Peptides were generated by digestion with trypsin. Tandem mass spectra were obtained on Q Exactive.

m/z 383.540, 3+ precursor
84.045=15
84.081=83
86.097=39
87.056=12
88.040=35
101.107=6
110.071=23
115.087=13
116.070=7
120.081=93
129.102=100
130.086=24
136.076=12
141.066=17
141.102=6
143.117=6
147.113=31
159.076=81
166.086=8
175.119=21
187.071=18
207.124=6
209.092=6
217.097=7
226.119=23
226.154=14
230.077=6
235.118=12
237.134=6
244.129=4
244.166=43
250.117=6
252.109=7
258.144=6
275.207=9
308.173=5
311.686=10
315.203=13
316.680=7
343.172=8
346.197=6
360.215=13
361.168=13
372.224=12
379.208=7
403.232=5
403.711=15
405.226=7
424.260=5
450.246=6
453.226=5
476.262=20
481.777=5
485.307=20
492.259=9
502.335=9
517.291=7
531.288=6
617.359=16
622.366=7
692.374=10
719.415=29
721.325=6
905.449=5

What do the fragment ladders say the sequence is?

Precursor m/z = 383.540, charge = 3+, neutral mass = 1147.598 Da.

Reading the y ions from the C-terminus, with water plus a proton (19.018) as the start:
y1 147.113: +128.095 = K
y2 244.166: +97.053 = P
y3 315.203: +71.037 = A
y5 485.307: +170.104 = tentatively A + V, or G + L/I, order unknown
y6 622.366: +137.059 = H
y7 719.415: +97.049 = P
Last y ion to MH+: 429.19 = residues left unassigned

b series from the N-terminal end, starting value H+ (1.007):
b 187.071: +186.064 = tentatively W, or A + D, or E + G, order unknown
b 721.325: +534.254 = residues left unassigned
b 905.449: +184.124 = tentatively A + L/I, order unknown
From the last b ion up to MH+ less water: 225.15 = tentatively K + P, order unknown

Across the two ladders, b 187.071 to the complement of y 719.415: 243.13 = tentatively D + K, or R + S, order unknown
Across the two ladders, b 721.325 to the complement of y 485.307: 57.02 = G
Across the two ladders, b 721.325 to the complement of y 315.203: 113.08 = L/I

These singly charged ions give only part of the sequence: <gap 186.064><gap 243.13>PHGLAPK. L = Leu or Ile.

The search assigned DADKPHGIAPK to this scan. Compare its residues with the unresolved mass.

The gap of 186.064 is DA, calculated 186.064.
The gap of 243.13 is DK, calculated 243.122.
The whole peptide comes to 1147.599 Da, against 1147.598 measured.

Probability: 0.99
Peak labels: y1-H2O (129.102), imm K-NH3 (84.081), a2 (159.076), y2 (244.166), imm L/I (86.097), a1 (88.040), y1 (147.113), y7 (719.415), y1-NH3 (130.086), imm H (110.071), int PHGIA (476.262), y5 (485.307), b2 (187.071), y2-H2O (226.154), y3 (315.203), b7^2+ (361.168), y7^2+ (360.215), y6^2+ (311.686), int HGIA (379.208), y6 (622.366), int PHGI (405.226), y10^2+ (517.291), b7 (721.325), imm K (101.107), y8^2+ (424.260), y9^2+ (481.777), int HGI (308.173), b9 (905.449), b9^2+ (453.226)